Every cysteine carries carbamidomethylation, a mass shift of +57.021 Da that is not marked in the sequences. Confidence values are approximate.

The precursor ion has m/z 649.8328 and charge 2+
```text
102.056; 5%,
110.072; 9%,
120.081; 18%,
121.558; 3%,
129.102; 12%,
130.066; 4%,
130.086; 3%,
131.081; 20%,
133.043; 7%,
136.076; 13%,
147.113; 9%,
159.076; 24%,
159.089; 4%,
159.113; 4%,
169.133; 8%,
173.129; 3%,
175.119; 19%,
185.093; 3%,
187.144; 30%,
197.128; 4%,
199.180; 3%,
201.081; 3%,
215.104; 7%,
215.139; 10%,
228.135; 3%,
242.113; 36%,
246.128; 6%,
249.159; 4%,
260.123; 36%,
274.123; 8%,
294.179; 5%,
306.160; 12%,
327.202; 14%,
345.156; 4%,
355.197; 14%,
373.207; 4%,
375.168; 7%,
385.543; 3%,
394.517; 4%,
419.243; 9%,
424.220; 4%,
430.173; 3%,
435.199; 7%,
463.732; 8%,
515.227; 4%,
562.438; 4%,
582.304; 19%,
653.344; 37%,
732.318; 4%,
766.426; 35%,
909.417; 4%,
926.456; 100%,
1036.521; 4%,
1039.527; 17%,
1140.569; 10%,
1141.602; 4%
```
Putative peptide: SATICLAYLMR (near certain, 99%)
Formula: C56H95N15O16S2
Theoretical neutral mass: 1297.6523 Da
Source protein: Dual specificity protein phosphatase 1 (DUSP1, P28562)
Protein positions: 265-275
Precursor neutral mass: 1297.651 Da
Peak annotations: 131.081 = a2+, 133.043 = C(cam) immonium, 136.076 = Y immonium, 159.076 = b2+, 175.119 = y1+, 187.144 = TI-CO internal, 197.128 = TI-H2O internal, 215.139 = TI internal, 242.113 = b3-H2O+, 246.128 = IC-CO internal, 260.123 = b3+, 274.123 = IC internal, 306.160 = y2+, 345.156 = CLA internal, 355.197 = b4-H2O+, 373.207 = b4+, 375.168 = TIC internal, 419.243 = y3+, 463.732 = y7++, 515.227 = b5-H2O+, 582.304 = y4+, 653.344 = y5+, 766.426 = y6+, 926.456 = y7+

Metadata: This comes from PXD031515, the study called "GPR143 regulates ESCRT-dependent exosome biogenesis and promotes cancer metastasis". This one is from Homo sapiens. The measurements were made on Q Exactive.